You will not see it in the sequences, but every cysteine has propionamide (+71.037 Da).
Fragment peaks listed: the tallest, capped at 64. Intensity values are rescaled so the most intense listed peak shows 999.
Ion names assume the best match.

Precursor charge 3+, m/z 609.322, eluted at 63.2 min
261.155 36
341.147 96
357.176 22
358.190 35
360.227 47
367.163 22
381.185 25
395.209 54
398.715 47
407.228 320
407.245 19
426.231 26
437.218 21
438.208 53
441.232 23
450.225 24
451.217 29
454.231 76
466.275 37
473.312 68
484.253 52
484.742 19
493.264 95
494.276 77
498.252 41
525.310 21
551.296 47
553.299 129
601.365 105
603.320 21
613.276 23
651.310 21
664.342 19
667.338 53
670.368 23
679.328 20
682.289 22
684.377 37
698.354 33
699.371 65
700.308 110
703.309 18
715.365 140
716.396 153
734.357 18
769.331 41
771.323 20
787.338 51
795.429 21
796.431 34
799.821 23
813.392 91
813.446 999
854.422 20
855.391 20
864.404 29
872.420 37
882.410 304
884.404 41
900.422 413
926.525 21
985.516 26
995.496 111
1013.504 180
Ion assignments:
y2 261.155
int PDQ 341.147
int DQL 357.176
y3 360.227
b4 395.209
y7-NH3++ 398.715
y7++ 407.228
int LPDQ 454.231
y4 473.312
b5 494.276
b10-H2O++ 498.252
b6 551.296
int PDQLV 553.299
y5 601.365
precursor-H2O+++ 603.320
int PDQLVN 667.338
a7 670.368
b7 698.354
y6-NH3 699.371
y6 716.396
y7-H2O 795.429
y7-NH3 796.431
b8 813.392
y7 813.446
b9-H2O 882.410
b9 900.422
y8 926.525
a10 985.516
b10-H2O 995.496
b10 1013.504
Candidate sequences:
1) LSGHVGFDSLPDQLVNK (confidence 99%)
Chemical formula: C81H128N22O26
Calculated monoisotopic mass: 1824.9370 Da
Matched intensity: 75%
Backbone bonds with an ion: 12 of 16
Source protein: Septin-11 (SEPTIN11, Q9NVA2)
Neutral mass: 1824.944 Da
Peptide ends: one end was not made by the enzyme
Residues whose order the peaks leave open: L1-H4, N16-K17

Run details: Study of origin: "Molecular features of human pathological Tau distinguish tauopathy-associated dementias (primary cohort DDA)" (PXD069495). In terms of species, the sample is from Homo sapiens. Sample details: material: cerebral cortex; clinical group: chronic traumatic encephalopathy; extract: sarkosyl-insoluble fraction. Digestion enzyme: trypsin. The spectra were recorded on timsTOF Pro.